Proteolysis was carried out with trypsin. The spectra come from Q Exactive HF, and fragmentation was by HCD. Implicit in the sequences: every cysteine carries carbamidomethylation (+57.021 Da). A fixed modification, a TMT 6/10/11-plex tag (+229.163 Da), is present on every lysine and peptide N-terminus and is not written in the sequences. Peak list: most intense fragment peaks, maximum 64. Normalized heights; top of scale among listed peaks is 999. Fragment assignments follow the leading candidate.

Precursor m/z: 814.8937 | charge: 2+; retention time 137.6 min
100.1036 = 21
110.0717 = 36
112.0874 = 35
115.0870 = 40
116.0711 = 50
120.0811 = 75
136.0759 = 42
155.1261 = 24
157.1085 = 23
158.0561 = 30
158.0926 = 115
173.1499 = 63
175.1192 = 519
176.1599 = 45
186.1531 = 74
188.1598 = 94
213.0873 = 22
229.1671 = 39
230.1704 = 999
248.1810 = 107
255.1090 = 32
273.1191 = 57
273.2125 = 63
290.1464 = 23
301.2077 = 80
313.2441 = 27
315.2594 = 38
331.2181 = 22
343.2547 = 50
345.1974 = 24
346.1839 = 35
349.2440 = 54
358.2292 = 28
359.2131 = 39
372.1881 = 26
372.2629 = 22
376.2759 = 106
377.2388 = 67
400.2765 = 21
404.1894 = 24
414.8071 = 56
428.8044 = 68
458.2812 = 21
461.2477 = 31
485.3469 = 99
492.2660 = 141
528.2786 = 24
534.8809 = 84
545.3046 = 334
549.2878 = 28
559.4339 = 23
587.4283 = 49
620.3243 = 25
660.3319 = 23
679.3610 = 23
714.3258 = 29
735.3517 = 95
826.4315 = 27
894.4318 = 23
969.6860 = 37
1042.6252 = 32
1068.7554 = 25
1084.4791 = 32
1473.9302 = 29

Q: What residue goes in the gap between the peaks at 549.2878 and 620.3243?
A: The gap is 71.0365, which matches alanine (A), residue mass 71.0371.

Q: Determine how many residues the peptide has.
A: A total of 13 residues.

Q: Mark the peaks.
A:
y1	175.1192
y2	290.1464
y5	545.3046
y6	660.3319
y8	894.4318
b1	377.2388
b2	492.2660
b3	549.2878
b4	620.3243
b5	735.3517
b8	1084.4791
y1-H2O	157.1085
y1-NH3	158.0926
y2-NH3	273.1191
y3-NH3	372.1881
y5-NH3	528.2786
a1	349.2440
immonium R-NH3	112.0874
immonium F	120.0811
tag ion	230.1704

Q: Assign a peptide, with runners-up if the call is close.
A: FDGADFSN[Deamidated]GVVDR, 99%